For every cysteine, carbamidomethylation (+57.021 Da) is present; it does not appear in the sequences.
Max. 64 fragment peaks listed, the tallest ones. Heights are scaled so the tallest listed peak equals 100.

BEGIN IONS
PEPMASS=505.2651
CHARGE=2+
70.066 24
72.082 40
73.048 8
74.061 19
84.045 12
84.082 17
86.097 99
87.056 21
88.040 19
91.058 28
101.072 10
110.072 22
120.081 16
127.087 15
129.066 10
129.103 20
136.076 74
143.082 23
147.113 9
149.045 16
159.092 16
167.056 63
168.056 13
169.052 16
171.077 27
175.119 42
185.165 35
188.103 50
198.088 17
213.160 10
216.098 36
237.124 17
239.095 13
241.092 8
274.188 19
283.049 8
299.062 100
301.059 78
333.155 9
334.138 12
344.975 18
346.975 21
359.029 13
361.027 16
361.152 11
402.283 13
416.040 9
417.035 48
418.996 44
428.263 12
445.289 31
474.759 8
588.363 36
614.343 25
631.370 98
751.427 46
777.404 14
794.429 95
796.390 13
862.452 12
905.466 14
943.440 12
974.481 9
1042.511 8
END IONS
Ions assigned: 175.12 is y1 +R, 274.19 is y2 +V, 445.29 is y3 +K(carb), 631.37 is y4 +W, 794.43 is y5 +Y, 216.10 is b2 +NT, 428.26 is y3-NH3, 614.34 is y4-NH3, 777.40 is y5-NH3, 198.09 is b2-H2O, 361.15 is b3-H2O, 87.06 is a1, 188.10 is a2, 72.08 is imm(V), 74.06 is imm(T), 136.08 is imm(Y), 159.09 is imm(W)
Best match: NTYWK(carb)VR
Certainty: fairly high, 90%
Modified residues: carbamylation on K5
Elemental formula: C46H68N14O12
Precursor error: +1.5 ppm
Explained intensity: 36%
Cleavages seen: 5 of 6
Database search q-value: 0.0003
Neutral mass: 1008.516 Da
Residues the ladder does not order: N1-T2

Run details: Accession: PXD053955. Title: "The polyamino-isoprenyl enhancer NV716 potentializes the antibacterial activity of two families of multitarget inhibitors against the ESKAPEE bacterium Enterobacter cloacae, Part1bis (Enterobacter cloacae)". Sample species: Enterobacter cloacae. Cells treated overnight with probe plus NV716 were bead-lysed, clicked to desthiobiotin-PEG3-azide and enriched on streptavidin. Proteins ran briefly into a NuPAGE gel and were trypsin digested. LC-MS/MS ran on a Q Exactive Plus with HCD, label-free quantification. Sample conditions: strain: ATCC 23355; material: cell lysate; extract: streptavidin enrichment of click-labelled proteins. Proteins were cut into peptides with trypsin. Tandem mass spectra were obtained on Q Exactive Plus. Fragment peaks have been charge-reduced to 1+ wherever their charge could be determined.